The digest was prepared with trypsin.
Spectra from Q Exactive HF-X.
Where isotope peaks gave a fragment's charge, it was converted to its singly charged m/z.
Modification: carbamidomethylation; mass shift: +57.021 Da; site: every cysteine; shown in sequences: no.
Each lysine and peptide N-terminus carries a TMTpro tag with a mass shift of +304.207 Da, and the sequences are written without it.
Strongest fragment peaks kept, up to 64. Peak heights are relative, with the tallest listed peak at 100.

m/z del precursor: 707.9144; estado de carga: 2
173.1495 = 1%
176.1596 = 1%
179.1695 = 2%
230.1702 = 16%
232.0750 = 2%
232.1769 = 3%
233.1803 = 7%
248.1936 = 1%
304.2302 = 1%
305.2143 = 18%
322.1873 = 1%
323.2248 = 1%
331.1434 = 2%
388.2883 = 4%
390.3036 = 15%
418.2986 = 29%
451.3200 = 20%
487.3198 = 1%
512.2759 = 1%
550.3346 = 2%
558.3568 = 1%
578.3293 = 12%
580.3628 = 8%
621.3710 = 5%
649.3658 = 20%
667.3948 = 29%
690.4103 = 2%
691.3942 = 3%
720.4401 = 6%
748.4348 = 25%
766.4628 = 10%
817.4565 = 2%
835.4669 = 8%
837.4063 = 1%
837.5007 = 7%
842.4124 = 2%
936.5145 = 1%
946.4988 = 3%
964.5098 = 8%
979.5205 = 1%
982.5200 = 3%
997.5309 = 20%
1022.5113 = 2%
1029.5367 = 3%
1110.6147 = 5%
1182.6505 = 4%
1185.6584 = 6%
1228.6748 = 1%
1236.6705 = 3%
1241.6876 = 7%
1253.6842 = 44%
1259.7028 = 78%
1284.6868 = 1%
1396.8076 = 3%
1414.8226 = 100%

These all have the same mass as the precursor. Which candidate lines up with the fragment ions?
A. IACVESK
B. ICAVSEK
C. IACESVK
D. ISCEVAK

B
Per candidate, the matched b and y ions number 8 for A, 12 for B, 6 for C and 4 for D.

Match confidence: very high, 99%
Ions assigned: 305.2143 -> cleaved tag; 331.1434 -> CAV internal; 390.3036 -> a_1; 418.2986 -> b_1; 451.3200 -> y_1; 550.3346 -> a_2; 578.3293 -> b_2; 580.3628 -> y_2; 621.3710 -> a_3; 649.3658 -> b_3; 667.3948 -> y_3; 720.4401 -> a_4; 748.4348 -> b_4; 766.4628 -> y_4; 817.4565 -> b_5-H2O; 835.4669 -> b_5; 837.5007 -> y_5; 936.5145 -> a_6; 946.4988 -> b_6-H2O; 964.5098 -> b_6; 979.5205 -> y_6-H2O; 997.5309 -> y_6; 1414.8226 -> precursor